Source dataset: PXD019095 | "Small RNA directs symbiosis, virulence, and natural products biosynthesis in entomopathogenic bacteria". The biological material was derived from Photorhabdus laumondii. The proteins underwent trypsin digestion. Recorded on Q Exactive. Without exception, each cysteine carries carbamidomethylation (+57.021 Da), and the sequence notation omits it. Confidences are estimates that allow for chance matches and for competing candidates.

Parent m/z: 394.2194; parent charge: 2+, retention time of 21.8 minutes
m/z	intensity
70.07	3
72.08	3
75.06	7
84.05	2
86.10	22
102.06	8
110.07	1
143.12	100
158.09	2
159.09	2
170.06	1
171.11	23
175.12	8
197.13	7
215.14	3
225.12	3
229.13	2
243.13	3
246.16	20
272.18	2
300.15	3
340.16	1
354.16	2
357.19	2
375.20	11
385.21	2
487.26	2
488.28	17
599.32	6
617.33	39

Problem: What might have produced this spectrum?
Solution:
1) GIELEAR (prob. 0.99)

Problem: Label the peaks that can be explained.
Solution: 84.05 (immonium E-18), 86.10 (immonium L/I), 102.06 (immonium E), 143.12 (a2), 158.09 (y1-17), 171.11 (b2), 175.12 (y1), 215.14 (int. IE-28), 225.12 (int. IE-18), 229.13 (y2-17), 243.13 (int. IE), 246.16 (y2), 300.15 (b3), 357.19 (y3-18), 375.20 (y3), 385.21 (precursor-18(2+)), 488.28 (y4), 599.32 (y5-18), 617.33 (y5)